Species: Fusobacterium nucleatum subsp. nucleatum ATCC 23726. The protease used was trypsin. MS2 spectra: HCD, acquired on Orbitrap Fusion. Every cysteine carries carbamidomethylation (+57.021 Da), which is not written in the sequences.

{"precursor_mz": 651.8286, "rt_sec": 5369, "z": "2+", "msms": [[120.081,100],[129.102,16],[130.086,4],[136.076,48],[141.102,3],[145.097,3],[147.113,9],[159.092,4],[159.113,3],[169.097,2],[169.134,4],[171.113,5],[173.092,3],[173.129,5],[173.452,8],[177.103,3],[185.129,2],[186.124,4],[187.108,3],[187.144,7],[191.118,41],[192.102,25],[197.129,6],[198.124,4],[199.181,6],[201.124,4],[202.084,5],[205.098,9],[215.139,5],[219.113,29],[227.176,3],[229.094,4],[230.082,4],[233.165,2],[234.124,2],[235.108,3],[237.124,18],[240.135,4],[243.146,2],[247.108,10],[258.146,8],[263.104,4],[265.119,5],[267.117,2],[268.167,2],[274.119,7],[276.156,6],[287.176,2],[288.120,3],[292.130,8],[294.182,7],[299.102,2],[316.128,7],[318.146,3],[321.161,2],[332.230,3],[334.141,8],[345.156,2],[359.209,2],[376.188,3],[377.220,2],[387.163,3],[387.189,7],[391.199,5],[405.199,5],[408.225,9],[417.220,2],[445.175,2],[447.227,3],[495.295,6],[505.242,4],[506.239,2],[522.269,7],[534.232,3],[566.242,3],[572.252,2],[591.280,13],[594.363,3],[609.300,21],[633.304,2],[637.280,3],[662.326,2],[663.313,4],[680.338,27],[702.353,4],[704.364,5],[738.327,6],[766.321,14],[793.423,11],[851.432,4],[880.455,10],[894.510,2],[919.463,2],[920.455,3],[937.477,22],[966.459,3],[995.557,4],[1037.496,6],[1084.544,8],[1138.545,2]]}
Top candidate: FAFGSLASNNFK (0.99)
Modifications: none
Molecular formula: C61H87N15O17
Calculated mass: 1301.6404 Da
Source protein: YokE-like PH domain-containing protein (HMPREF0397_1572, D5RED7)
Protein's organism: Fusobacterium nucleatum
Measured neutral mass: 1301.643 Da
Peaks accounted for:
147.113  y1
294.182  y2
408.225  y3
522.269  y4
609.300  y5
680.338  y6
793.423  y7
880.455  y8
937.477  y9
1084.544  y10
219.113  b2
129.102  y1-H2O
130.086  y1-NH3
391.199  y3-NH3
505.242  y4-NH3
662.326  y6-H2O
663.313  y6-NH3
919.463  y9-H2O
920.455  y9-NH3
1138.545  b11-H2O
191.118  a2
173.129  internal SL-CO
177.103  internal FG-CO
185.129  internal LA
201.124  internal SL
202.084  internal SN
205.098  internal FG
229.094  internal NN
240.135  internal GSL-H2O
258.146  internal GSL
274.119  internal FGS-H2O
292.130  internal FGS
316.128  internal SNN
387.163  internal ASNN
120.081  immonium F
Further peaks fit a co-eluting peptide: MYRDAEPTQSVLTITSNVVYGKK, charge 4, m/z 650.84; its peaks: y3 332.230, y4 495.295, b4 566.242, y5 594.363, b5 637.280, b6 766.321, y8 894.510, y9 995.557